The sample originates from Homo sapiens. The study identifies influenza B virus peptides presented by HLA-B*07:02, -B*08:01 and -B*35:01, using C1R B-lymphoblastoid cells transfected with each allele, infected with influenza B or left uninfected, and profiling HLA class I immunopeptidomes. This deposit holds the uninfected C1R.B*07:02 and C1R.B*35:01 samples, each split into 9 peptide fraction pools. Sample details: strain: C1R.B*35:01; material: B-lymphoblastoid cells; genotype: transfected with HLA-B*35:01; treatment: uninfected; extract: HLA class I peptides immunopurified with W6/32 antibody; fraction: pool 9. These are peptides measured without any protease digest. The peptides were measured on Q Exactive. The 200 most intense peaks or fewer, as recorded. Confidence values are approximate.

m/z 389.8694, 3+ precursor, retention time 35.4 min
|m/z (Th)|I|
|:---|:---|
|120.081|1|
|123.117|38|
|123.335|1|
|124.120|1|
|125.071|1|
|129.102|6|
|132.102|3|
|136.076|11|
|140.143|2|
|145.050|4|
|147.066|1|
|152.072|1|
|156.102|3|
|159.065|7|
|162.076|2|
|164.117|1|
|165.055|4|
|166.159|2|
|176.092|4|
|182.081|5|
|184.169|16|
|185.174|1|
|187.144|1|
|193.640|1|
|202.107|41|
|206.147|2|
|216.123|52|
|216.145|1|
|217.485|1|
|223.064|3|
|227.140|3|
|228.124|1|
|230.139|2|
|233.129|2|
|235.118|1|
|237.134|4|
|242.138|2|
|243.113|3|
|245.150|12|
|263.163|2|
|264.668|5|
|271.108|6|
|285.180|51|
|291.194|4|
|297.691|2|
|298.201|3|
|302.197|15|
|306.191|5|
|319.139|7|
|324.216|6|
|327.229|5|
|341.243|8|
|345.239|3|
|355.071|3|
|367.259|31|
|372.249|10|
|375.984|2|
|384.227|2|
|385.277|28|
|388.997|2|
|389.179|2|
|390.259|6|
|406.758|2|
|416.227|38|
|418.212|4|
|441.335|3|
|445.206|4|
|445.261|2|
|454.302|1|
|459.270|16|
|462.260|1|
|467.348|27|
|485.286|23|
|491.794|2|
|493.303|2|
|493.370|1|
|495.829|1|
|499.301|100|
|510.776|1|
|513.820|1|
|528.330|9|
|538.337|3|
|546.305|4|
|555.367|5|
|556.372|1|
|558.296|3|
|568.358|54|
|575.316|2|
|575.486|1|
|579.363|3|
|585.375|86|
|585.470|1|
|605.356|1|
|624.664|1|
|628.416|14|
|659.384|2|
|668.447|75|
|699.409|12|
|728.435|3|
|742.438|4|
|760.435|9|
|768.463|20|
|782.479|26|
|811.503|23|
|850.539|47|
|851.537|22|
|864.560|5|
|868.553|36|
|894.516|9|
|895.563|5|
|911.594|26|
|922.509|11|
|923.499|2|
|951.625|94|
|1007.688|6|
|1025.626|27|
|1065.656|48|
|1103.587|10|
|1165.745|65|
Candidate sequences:
- M[+15.9949]PYTLKVHY - 90%
Mods: oxidation on M1
Chemical formula: C55H82N12O14S
Calculated mass: 1166.5794 Da
Backbone bonds with an ion: 8 of 8
Source protein: Neutrophil cytosol factor 2 (NCF2, P19878)
Precursor neutral mass: 1166.586 Da
Residues the ladder does not order: none
Peak labels: 136.076 -> imm Y | 182.081 -> y1 | 319.139 -> y2 | 416.227 -> b7-H2O^2 | 418.212 -> y3 | 445.206 -> b4-CH4SO | 462.260 -> y7^2 | 510.776 -> y8^2 | 546.305 -> y4 | 558.296 -> b5-CH4SO | 659.384 -> y5 | 742.438 -> y6-H2O | 760.435 -> y6 | 922.509 -> b8-CH4SO | 923.499 -> y7